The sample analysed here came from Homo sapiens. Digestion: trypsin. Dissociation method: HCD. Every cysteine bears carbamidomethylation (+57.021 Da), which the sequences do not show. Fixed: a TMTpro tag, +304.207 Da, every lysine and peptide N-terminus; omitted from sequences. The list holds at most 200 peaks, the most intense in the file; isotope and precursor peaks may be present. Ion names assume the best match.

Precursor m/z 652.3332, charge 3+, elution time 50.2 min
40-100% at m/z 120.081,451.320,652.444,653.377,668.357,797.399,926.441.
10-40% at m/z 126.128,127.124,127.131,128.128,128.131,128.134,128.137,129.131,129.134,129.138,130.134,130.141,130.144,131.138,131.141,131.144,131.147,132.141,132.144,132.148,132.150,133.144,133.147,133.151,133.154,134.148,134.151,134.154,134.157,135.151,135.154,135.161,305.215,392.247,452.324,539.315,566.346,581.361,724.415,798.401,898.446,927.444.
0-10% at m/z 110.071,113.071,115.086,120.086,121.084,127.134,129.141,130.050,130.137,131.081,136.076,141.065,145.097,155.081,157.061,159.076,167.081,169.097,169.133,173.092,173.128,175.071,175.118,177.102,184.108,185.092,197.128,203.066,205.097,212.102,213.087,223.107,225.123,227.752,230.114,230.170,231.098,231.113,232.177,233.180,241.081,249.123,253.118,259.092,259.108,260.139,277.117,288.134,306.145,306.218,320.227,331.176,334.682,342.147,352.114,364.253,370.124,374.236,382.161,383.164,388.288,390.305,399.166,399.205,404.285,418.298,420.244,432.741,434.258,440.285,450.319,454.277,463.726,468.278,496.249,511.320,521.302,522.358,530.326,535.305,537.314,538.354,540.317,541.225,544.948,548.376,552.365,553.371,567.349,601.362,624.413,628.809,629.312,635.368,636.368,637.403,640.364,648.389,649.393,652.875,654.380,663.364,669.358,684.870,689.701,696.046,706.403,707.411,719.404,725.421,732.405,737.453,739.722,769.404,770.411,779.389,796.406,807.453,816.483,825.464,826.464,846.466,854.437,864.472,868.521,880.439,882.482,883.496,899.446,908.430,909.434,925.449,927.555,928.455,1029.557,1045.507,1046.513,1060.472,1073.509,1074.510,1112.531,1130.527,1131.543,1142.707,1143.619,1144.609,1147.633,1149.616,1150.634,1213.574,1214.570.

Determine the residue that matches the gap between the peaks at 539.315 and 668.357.
Measured gap 129.042 versus residue mass 129.043: a match to glutamate (E).

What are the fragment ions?
y1 +K (451.320) | y2 +D (566.346) | y4 +AS (724.415) | y5 +T (825.464) | y6 +G (882.482) | y7 +F (1029.557) | b1 +S (392.247) | b2 +F (539.315) | b3 +E (668.357) | b4 +E (797.399) | b5 +E (926.441) | b6 +F (1073.509) | b7 +G (1130.527) | y3-H2O (635.368) | y4-H2O (706.403) | y5-H2O (807.453) | y6-H2O (864.472) | y6-H2O++ (432.741) | b2-H2O (521.302) | b4-H2O (779.389) | b5-H2O (908.430) | b8-H2O (1213.574) | a1 (364.253) | a2 (511.320) | a3 (640.364) | a4 (769.404) | a5 (898.446) | int(GT-CO) (131.081) | int(GT-H2O) (141.065) | int(TA-CO) (145.097) | int(TA-H2O) (155.081) | int(GT) (159.076) | int(TA) (173.092) | int(SD-CO) (175.071) | int(FG-CO) (177.102) | int(SD) (203.066) | int(FG) (205.097) | int(GTA-H2O) (212.102) | int(GTA) (230.114) | int(EE-CO) (231.098) | int(EE-H2O) (241.081) | int(FE-CO) (249.123) | int(EE) (259.092) | int(FE-H2O) (259.108) | int(FE) (277.117) | int(FGT-H2O) (288.134) | int(FGT) (306.145) | imm F (120.081) | cleaved tag (305.215) | tag reporter (126.128) | tag reporter (127.124) | tag reporter (127.131) | tag reporter (127.134) | tag reporter (128.128) | tag reporter (128.131) | tag reporter (128.134) | tag reporter (128.137) | tag reporter (129.131) | tag reporter (129.134) | tag reporter (129.138) | tag reporter (129.141) | tag reporter (130.134) | tag reporter (130.137) | tag reporter (130.141) | tag reporter (130.144) | tag reporter (131.138) | tag reporter (131.141) | tag reporter (131.144) | tag reporter (131.147) | tag reporter (132.141) | tag reporter (132.144) | tag reporter (132.148) | tag reporter (132.150) | tag reporter (133.144) | tag reporter (133.147) | tag reporter (133.151) | tag reporter (133.154) | tag reporter (134.148) | tag reporter (134.151) | tag reporter (134.154) | tag reporter (134.157) | tag reporter (135.151) | tag reporter (135.154) | tag reporter (135.161) | imm F iso1 (121.084) | cleaved tag iso1 (306.218) | y1 iso1 (452.324) | b2 iso1 (540.317) | y2 iso1 (567.349) | y3-H2O iso1 (636.368) | b3 iso1 (669.358) | y4-H2O iso1 (707.411) | y4 iso1 (725.421) | a4 iso1 (770.411) | b4 iso1 (798.401) | y5 iso1 (826.464) | a5 iso1 (899.446) | b5-H2O iso1 (909.434) | b5 iso1 (927.444) | b5 iso2 (928.455) | b6 iso1 (1074.510) | b8-H2O iso1 (1214.570)

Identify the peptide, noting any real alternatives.
SFEEEFGTASDK [99%]

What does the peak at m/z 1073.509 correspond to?
The annotation at m/z 1073.509 is b6, which stands for the first 6 residues (SFEEEF), charge 1+.

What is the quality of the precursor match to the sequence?
A theoretical m/z of 652.3345 puts the error at -2.0 ppm.

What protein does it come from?
Crooked neck-like protein 1 (CRNKL1, Q9BZJ0), residues 760 to 771.